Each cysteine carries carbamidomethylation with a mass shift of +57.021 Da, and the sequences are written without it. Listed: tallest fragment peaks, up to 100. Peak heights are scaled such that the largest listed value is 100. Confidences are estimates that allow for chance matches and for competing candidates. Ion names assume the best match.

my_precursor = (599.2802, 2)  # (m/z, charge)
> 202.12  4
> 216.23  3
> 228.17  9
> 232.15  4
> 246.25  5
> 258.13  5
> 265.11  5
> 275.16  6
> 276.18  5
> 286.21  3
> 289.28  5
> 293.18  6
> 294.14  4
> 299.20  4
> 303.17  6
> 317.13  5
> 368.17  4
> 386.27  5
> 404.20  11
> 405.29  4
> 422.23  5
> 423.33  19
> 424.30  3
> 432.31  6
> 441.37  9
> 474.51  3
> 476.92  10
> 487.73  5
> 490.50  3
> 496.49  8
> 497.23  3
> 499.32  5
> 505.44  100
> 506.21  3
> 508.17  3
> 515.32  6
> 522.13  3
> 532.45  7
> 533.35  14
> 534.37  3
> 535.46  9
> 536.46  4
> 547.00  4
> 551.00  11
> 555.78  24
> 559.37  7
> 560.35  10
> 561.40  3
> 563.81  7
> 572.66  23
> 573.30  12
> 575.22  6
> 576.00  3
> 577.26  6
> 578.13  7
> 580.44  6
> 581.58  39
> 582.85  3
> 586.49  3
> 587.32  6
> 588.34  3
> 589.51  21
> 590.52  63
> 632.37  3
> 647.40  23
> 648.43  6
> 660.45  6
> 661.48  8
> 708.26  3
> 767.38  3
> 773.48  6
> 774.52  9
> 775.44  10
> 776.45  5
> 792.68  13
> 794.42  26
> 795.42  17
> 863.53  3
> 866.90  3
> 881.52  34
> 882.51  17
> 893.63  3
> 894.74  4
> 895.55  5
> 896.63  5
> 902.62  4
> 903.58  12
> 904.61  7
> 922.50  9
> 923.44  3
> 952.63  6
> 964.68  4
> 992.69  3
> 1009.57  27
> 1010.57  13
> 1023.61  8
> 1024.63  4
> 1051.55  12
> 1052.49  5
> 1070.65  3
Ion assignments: y3 at 423.33, y4 at 560.35, y5 at 647.40, y6 at 794.42, y7 at 881.52, y7++ at 441.37, y8 at 952.63, y8++ at 476.92, y9 at 1009.57, y9++ at 505.44, y10++ at 555.78, b3 at 246.25, b5 at 404.20, b8 at 775.44, b9 at 922.50, b10 at 1051.55, y7-H2O at 863.53, y9-H2O++ at 496.49, b3-H2O at 228.17, b4-H2O at 299.20, b5-H2O at 386.27, b6-H2O at 533.35, a4 at 289.28, prec-H2O++ at 590.52, y3 M+1 at 424.30, b6-H2O M+1 at 534.37, y4 M+1 at 561.40, y5 M+1 at 648.43, y6 M+1 at 795.42, y7 M+1 at 882.51, b9 M+1 at 923.44, y9 M+1 at 1010.57, b10 M+1 at 1052.49
Putative peptide: STGASFSHFEK
Reliability: 0.99
Chemical formula: C53H76N14O18
Mass error: -0.3 ppm
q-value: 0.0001
Protein: Mitochondrial processing peptidase alpha subunit, putative (Tb11.02.1480, Q386B6)
Position in protein: 125-135
Observed mass: 1196.546 Da

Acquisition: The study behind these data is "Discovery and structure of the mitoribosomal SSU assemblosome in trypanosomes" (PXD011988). The sample was obtained from Trypanosoma brucei brucei TREU927. Recorded for this sample: strain: TREU927; material: affinity-purified mitoribosomal small subunit assembly intermediate. Proteins were cut into peptides with trypsin. Acquisition was done on LTQ Orbitrap Elite. The fragment scans are low resolution (about ±0.5 m/z).